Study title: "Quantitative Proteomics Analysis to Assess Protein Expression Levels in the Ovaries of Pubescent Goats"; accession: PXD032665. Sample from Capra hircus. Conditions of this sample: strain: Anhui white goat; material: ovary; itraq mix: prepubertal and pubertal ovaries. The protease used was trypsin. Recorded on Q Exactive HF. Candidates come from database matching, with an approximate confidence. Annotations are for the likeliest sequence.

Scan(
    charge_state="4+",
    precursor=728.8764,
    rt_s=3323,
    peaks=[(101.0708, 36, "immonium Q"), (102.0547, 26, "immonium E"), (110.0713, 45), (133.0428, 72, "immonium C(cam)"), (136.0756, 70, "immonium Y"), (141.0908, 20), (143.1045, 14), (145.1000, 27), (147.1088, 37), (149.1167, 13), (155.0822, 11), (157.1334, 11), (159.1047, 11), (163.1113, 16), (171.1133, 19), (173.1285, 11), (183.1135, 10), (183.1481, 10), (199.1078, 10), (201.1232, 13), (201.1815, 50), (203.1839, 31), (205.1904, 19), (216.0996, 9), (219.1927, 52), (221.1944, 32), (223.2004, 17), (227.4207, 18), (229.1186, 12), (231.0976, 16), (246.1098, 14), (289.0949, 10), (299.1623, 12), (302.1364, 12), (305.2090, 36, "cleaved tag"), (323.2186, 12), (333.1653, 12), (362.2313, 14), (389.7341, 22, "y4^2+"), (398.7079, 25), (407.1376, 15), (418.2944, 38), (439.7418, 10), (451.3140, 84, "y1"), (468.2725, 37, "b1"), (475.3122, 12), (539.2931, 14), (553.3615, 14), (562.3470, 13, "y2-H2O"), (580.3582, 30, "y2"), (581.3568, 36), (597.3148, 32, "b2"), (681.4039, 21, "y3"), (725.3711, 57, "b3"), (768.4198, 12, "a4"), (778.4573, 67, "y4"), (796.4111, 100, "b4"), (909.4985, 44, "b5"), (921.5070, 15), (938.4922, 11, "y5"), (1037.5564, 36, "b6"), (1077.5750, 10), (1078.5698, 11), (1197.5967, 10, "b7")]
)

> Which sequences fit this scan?
[+304.2054]-YEQAIQC[+57.0215]YTEAISLC[+57.0215]PTEK[+304.2054]
ID confidence: 0.90